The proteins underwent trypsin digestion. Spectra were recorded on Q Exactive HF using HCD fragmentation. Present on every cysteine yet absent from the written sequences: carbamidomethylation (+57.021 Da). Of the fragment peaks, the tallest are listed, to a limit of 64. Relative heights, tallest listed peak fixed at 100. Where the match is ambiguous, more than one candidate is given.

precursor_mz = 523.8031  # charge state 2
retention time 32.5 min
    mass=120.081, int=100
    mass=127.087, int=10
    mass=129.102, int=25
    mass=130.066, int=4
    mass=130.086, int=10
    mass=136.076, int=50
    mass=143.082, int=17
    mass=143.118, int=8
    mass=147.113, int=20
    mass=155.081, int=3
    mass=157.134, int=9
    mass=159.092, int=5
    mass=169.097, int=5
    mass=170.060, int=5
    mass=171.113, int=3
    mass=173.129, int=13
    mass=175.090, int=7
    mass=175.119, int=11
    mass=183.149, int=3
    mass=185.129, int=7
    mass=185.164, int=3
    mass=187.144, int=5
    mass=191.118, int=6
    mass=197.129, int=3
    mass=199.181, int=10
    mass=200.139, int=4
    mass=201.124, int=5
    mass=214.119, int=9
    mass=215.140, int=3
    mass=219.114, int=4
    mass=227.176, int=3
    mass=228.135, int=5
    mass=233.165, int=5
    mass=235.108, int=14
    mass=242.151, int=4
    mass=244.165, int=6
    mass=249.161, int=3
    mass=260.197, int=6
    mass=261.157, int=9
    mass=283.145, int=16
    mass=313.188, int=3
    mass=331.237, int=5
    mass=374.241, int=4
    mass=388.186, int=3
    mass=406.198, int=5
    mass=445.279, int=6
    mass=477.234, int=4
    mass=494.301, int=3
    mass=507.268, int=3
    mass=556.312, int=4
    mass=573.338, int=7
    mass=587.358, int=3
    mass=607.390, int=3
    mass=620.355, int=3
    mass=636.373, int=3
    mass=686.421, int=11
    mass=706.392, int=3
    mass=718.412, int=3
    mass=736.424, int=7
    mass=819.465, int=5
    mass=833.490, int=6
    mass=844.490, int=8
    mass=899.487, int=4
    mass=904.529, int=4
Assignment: AAAFLQALGGK 99%
PTMs: none; Molecular formula: C48H79N13O13; Calculated monoisotopic mass: 1045.5920 Da; Mass error: -0.4 ppm; Explained intensity: 45%; Cleavages seen: 8 of 10; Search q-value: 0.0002; Order not fixed by the main ion series: none
Labelled peaks: y1 (147.113); y3 (261.157); y4 (374.241); y5 (445.279); y6 (573.338); y7 (686.421); y8 (833.490); y9 (904.529); b2 (143.082); b3 (214.119); y1-H2O (129.102); y1-NH3 (130.086); y6-NH3 (556.312); internal LGG (228.135); internal ALG (242.151); internal LQA (313.188); Imm-F (120.081)